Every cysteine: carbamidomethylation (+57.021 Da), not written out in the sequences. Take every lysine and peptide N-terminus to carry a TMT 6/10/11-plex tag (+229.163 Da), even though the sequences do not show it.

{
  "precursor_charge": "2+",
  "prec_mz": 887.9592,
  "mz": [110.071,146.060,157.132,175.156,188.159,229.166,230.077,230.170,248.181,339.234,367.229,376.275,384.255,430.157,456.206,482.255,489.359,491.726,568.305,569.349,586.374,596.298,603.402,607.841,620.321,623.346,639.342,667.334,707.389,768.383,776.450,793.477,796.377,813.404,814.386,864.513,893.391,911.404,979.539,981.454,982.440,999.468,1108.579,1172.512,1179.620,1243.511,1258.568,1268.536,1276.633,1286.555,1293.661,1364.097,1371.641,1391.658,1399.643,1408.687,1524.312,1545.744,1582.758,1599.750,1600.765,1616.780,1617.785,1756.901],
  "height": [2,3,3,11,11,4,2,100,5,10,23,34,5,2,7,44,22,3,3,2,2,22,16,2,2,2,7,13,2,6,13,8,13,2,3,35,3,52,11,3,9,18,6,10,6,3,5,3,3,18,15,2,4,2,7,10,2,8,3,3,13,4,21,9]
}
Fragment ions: 376.275 is y1, 489.359 is y2, 603.402 is y3, 793.477 is y4, 864.513 is y5, 979.539 is y6, 1108.579 is y7, 1179.620 is y8, 1293.661 is y9, 1408.687 is y10, 367.229 is b1, 482.255 is b2, 596.298 is b3, 667.334 is b4, 796.377 is b5, 911.404 is b6, 456.206 is b6(2+), 982.440 is b7, 491.726 is b7(2+), 1172.512 is b8, 1286.555 is b9, 1399.643 is b10, 586.374 is y3-17, 776.450 is y4-17, 1276.633 is y9-17, 1391.658 is y10-17, 893.391 is b6-18, 1268.536 is b9-18, 339.234 is a1, 568.305 is a3, 639.342 is a4, 768.383 is a5, 1258.568 is a9, 1371.641 is a10, 230.077 is internal-DN, 430.157 is internal-DNAE, 110.071 is imm(H), 230.170 is cleaved tag
Sequence: HDNAEDAW(kyn)NLK
Estimated confidence: 0.90
Modifications: oxidation to kynurenine on W8
Calculated monoisotopic mass: 1773.9052 Da
Error: -0.7 ppm
Share of listed intensity explained: 79%
Bonds covered: 10 of 10
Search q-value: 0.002
Source protein: Leucine-rich PPR motif-containing protein, mitochondrial (Lrpprc, Q6PB66)
Order not fixed by the main ion series: none

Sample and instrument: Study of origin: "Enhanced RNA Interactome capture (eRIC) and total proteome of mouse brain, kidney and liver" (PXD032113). Organism: Mus musculus. Sample conditions: strain: C57BL/6J; genotype: wild type. Protein cleavage by trypsin. Source instrument: Orbitrap Fusion Lumos.